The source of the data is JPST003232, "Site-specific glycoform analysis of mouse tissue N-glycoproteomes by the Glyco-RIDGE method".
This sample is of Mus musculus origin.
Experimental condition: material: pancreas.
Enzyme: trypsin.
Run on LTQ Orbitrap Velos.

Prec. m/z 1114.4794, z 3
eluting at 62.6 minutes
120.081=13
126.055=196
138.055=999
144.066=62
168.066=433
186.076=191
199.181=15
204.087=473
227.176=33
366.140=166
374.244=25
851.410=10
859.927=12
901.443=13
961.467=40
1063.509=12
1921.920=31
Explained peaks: no ion series assigned
First choice: unknown